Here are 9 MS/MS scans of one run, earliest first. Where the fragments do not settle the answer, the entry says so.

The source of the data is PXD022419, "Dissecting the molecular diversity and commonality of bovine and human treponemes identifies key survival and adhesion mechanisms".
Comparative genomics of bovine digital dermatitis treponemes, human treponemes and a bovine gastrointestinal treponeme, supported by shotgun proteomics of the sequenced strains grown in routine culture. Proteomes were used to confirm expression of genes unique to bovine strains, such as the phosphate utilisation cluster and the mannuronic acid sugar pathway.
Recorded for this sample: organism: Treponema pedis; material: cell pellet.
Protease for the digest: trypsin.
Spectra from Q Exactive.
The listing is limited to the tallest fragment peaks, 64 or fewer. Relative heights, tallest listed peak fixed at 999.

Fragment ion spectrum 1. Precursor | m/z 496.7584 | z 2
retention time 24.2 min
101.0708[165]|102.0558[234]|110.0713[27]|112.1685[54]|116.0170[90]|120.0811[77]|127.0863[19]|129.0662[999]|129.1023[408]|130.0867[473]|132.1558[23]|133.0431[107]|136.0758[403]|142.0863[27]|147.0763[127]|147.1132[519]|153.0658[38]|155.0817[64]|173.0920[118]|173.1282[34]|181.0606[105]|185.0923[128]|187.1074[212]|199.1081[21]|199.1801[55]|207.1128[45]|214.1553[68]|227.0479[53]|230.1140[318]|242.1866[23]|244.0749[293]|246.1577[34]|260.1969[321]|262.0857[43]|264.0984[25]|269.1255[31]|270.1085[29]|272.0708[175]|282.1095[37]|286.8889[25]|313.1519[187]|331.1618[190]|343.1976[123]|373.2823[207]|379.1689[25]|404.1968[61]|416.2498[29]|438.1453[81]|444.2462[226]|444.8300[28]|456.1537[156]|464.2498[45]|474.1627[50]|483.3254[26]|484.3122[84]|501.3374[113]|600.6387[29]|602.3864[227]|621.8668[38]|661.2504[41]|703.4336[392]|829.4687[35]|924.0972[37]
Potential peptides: {"EC(+57.02)TTQIIK": "high, 98%"}
Explained intensity: 51%
Protein: M18 family aminopeptidase (TPE_1815, S6A8R5)
Observed mass: 991.502 Da
Fragment matches:
y1 147.1132
y1-NH3 130.0867
y1-H2O 129.1023
y6 703.4336
y2 260.1969
a1 102.0558
y5 602.3864
internal TTQI 444.2462
y3 373.2823
internal TTQ 331.1618
internal TTQ-H2O 313.1519
b2-H2O 272.0708
imm. Q 101.0708
internal TQI 343.1976
y4 501.3374
imm. C(cam) 133.0431
y4-NH3 484.3122
b4-H2O 474.1627
a2 262.0857
y4-H2O 483.3254
y2-H2O 242.1866

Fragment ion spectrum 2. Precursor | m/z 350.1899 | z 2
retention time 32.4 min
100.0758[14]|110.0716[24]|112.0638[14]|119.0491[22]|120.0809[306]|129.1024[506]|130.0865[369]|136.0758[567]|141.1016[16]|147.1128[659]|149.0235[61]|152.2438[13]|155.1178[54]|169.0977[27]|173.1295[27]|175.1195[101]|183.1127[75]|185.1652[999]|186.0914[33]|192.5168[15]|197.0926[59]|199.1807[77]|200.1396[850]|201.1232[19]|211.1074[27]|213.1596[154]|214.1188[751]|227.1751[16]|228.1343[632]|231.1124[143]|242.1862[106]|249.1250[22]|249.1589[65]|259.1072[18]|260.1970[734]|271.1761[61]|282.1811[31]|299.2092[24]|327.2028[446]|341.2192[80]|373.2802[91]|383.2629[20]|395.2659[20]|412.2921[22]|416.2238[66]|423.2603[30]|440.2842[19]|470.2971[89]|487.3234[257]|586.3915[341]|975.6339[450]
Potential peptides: unidentified
Observed mass: 698.365 Da

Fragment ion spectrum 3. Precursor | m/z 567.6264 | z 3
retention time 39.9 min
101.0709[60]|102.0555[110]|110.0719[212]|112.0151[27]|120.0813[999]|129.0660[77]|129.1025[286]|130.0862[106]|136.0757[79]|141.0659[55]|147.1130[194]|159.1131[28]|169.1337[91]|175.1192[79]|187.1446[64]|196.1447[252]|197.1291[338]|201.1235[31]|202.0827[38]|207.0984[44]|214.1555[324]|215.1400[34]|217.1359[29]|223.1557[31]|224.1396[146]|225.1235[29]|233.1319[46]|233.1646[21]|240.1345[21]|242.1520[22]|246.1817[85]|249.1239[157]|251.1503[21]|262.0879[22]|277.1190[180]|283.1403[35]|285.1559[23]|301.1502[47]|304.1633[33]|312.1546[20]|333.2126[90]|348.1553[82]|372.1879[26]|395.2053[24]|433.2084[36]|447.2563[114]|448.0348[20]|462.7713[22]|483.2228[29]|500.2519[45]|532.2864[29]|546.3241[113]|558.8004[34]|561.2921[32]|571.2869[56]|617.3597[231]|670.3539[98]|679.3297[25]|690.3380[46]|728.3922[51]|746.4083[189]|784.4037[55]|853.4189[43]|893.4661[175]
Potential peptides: {"ASVHIFENIEKEER": "fairly high, 90%"}
Explained intensity: 28%
Protein: Peptidase M42 family protein (yhfE, S5ZY72)
Observed mass: 1699.857 Da
Fragment matches:
imm. F 120.0813
imm. H 110.0719
imm. E 102.0555
y1 175.1192
b7 784.4037
b2-H2O 141.0659
y5 690.3380
y3 433.2084
y2 304.1633
y4 561.2921
b4 395.2053
b3-H2O 240.1345
Apparently also in the isolation window: QLFEAVNSVK (2+, m/z 567.81): y1 147.1130, b2 242.1520, y2 246.1817, y3 333.2126, y4 447.2563, y5 546.3241, y6 617.3597, y7 746.4083

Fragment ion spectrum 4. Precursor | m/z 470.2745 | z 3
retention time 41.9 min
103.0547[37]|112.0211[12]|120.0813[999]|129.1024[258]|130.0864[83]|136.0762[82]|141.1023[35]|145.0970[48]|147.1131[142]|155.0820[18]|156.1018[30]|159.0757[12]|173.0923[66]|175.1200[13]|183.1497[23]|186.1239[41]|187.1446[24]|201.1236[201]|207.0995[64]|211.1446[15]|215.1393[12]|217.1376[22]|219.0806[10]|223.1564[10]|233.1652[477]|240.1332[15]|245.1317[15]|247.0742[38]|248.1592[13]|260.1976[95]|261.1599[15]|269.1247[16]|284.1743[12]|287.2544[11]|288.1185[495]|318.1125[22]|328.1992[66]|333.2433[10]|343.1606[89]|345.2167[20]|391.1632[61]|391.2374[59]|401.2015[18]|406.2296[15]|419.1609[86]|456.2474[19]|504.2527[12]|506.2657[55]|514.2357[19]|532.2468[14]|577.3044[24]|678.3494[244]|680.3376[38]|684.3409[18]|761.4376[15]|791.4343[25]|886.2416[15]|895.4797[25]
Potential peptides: not identified
Observed mass: 1407.802 Da

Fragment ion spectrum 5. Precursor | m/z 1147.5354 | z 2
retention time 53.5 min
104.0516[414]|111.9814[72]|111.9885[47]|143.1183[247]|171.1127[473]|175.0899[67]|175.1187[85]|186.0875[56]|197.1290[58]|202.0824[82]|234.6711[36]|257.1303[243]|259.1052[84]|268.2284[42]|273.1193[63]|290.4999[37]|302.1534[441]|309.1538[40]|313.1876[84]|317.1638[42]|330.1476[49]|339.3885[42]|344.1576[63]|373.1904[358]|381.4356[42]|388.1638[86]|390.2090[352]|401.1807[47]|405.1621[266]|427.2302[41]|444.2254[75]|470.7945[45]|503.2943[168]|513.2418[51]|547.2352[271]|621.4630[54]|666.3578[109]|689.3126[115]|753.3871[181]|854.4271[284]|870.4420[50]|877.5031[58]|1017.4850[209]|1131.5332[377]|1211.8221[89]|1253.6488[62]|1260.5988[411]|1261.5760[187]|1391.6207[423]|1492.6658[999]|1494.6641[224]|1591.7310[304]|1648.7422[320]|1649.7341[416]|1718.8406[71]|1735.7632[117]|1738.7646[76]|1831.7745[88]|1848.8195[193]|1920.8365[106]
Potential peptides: no peptide assigned
Observed mass: 2293.056 Da

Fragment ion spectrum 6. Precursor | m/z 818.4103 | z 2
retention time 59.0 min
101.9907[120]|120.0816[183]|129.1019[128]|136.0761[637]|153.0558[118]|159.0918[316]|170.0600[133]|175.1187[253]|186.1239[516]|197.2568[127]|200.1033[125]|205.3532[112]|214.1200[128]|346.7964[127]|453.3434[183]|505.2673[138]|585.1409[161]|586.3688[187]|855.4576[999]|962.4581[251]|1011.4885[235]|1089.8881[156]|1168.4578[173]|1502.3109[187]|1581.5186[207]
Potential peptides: unassigned
Observed mass: 1634.806 Da

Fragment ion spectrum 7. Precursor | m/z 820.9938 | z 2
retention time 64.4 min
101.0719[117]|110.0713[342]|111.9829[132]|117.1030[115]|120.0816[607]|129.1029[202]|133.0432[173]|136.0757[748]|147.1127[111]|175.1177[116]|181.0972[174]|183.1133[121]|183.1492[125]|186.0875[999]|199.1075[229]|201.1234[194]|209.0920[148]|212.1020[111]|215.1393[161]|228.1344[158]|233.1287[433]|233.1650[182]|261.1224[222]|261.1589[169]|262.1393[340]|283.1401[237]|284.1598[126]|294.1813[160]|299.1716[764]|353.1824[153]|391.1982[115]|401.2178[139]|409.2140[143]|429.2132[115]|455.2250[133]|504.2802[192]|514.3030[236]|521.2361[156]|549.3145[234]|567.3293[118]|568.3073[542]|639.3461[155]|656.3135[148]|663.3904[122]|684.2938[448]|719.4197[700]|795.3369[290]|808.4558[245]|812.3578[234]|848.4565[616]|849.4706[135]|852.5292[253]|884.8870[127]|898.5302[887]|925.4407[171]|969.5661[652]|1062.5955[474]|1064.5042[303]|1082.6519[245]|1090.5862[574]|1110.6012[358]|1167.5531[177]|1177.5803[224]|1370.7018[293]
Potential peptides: {"ANLFLIAPATANIIAK": "medium, 80%"}
Observed mass: 1639.973 Da
Fragment matches:
b2 186.0875
y9 898.5302
b3 299.1716
y10 969.5661
imm. F 120.0816
internal PATANI 568.3073
y11 1082.6519
y1-H2O 129.1029
y2-NH3 201.1234
internal PATAN 455.2250
y13-NH3^2 663.3904
b4-NH3 429.2132
y1 147.1127
Apparently also in the isolation window: VQDVRPIPNAPYYVEGIFNLR (3+, m/z 820.77): y1 175.1177, b2 228.1344, y4 549.3145, y6 719.4197, y7 848.4565, y11 1370.7018

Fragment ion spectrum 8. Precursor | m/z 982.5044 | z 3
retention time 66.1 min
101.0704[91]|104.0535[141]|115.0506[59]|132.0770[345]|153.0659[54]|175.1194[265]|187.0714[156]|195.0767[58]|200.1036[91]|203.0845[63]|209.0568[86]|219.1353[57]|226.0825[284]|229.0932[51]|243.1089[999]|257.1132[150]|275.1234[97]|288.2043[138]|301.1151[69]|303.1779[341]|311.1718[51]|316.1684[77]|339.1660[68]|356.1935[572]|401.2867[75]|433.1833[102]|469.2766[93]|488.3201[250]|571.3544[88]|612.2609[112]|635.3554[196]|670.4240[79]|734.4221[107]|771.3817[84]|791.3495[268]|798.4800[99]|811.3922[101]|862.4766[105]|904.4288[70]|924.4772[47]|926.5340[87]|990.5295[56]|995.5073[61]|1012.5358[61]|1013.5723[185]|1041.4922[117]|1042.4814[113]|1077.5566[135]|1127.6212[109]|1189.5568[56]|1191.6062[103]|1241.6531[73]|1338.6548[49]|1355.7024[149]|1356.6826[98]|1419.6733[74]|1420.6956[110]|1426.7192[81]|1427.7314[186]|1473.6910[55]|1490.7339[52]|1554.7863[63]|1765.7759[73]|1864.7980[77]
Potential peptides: {"NQILSNTGIAMLAQANNNSQQVM(+15.99)SLLR": "high, 99%"}
Explained intensity: 61%
Protein: Flagellin (TPE_2205, S6A8Z3)
Observed mass: 2944.491 Da
Fragment matches:
b2 243.1089
b3 356.1935
b2-NH3 226.0825
y1 175.1194
y4 488.3201
y5 635.3554
y9-CH4SO 1013.5723
y12-CH4SO 1355.7024
imm. M 104.0535
y2 288.2043
y9 1077.5566
y10-CH4SO 1127.6212
y6 734.4221
y7 862.4766
y10 1191.6062
b8-NH3 811.3922
y7-CH4SO 798.4800
b4 469.2766
imm. Q 101.0704
internal AQ 200.1036
y5-CH4SO 571.3544
y6-CH4SO 670.4240
internal IAM 316.1684
y3 401.2867
y12 1419.6733
y11-CH4SO 1241.6531
b3-NH3 339.1660
internal AM 203.0845
b10-NH3 995.5073
b10 1012.5358
y8 990.5295
y13-NH3 1473.6910
y13 1490.7339
internal NN 229.0932
b9-NH3 924.4772

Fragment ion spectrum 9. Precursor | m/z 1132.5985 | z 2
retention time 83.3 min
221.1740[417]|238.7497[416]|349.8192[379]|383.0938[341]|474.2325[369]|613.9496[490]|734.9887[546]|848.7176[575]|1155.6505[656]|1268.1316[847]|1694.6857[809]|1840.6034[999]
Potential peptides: unidentified
Observed mass: 2263.182 Da